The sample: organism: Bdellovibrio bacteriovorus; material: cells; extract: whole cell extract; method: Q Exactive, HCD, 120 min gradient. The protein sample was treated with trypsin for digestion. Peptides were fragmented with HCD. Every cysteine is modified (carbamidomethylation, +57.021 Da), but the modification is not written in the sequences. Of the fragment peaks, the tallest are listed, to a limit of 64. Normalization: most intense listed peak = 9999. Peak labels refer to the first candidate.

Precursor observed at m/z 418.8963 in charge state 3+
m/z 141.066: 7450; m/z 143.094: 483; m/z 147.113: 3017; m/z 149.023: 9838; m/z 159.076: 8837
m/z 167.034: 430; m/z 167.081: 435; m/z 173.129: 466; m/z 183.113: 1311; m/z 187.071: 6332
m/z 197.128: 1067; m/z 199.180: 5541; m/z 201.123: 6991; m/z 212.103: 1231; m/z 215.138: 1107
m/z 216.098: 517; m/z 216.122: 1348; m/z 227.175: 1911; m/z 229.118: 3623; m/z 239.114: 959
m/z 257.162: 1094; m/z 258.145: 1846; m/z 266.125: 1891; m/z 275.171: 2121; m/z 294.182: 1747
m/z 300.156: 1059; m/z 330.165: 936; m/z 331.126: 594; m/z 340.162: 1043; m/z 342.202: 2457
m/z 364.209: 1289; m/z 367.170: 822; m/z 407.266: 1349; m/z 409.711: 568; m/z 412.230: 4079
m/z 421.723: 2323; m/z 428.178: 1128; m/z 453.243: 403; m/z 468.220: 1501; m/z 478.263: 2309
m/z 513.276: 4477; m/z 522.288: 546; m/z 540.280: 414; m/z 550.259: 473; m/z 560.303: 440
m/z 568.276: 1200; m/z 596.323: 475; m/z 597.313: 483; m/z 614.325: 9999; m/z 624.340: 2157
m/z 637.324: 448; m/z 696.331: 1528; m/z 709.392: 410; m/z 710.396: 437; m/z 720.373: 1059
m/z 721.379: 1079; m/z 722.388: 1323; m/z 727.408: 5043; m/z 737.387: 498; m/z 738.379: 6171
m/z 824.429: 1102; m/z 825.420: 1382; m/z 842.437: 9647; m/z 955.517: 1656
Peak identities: 614.325: y5 | 842.437: y7 | 159.076: a2 | 201.123: internal LD-CO | 187.071: b2 | 199.180: internal IL-CO | 727.408: y6 | 513.276: y4 | 412.230: y3 | 229.118: internal LD | 147.113: y1 | 342.202: internal ILD | 421.723: y7++ | 478.263: y8++ | 275.171: y2 | 227.175: internal IL | 266.125: internal HQ | 258.145: y2-NH3 | 955.517: y8 | 468.220: internal TTHQ | 364.209: y6++ | 215.138: internal IT | 824.429: y7-H2O | 257.162: y2-H2O | 197.128: internal IT-H2O | 300.156: b3 | 340.162: internal TTH | 239.114: internal TH | 330.165: internal DIT | 367.170: internal THQ | 709.392: y6-H2O | 453.243: internal ITTH
ID: GEILDITTHQK, probability 99%
Share of listed intensity explained: 66% | Cleavages seen: 9 of 10 | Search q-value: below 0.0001 | Taxon: Bdellovibrio bacteriovorus | Stretches of unproven order: G1-E2